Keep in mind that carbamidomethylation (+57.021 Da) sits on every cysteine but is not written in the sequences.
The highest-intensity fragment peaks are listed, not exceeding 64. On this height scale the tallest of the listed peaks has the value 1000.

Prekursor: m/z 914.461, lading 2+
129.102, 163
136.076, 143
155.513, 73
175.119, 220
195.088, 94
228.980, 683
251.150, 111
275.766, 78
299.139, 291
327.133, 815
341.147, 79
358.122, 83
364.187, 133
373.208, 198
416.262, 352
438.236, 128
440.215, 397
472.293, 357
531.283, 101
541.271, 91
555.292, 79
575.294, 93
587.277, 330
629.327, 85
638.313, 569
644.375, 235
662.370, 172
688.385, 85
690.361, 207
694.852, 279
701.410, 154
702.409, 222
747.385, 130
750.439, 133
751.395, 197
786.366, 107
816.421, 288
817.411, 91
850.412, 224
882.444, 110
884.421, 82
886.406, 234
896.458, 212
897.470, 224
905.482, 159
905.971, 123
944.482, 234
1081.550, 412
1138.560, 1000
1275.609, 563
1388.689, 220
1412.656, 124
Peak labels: 175.12 -> y1+ | 416.26 -> y3+ | 531.28 -> y4+ | 644.38 -> y5+ | 816.42 -> y7+ | 944.48 -> y8+ | 1081.55 -> y9+ | 541.27 -> y9++ | 1138.56 -> y10+ | 1275.61 -> y11+ | 638.31 -> y11++ | 1388.69 -> y12+ | 694.85 -> y12++ | 751.40 -> y13++ | 327.13 -> b2+ | 440.22 -> b3+ | 690.36 -> b5+ | 747.39 -> b6+ | 1412.66 -> b12+ | 299.14 -> a2+ | 662.37 -> a5+ | 195.09 -> internal-HG | 251.15 -> internal-IH | 136.08 -> immonium Y
Ranked matches:
- YYIIHGHQGDIDQLR	0.99
Mods: none | Chemical formula: C82H122N24O24 | Calculated monoisotopic mass: 1826.9064 Da | Explained intensity: 61% | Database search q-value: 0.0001 | Measured neutral mass: 1826.907 Da | Order taken from the database: G9-D10, Q13-L14

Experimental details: Experimental condition: organism: Metallosphaera javensis; material: whole cells; treatment: none (host monoculture). Protease used: trypsin. For these measurements the instrument was Orbitrap Exploris 480 and fragmentation was done by HCD.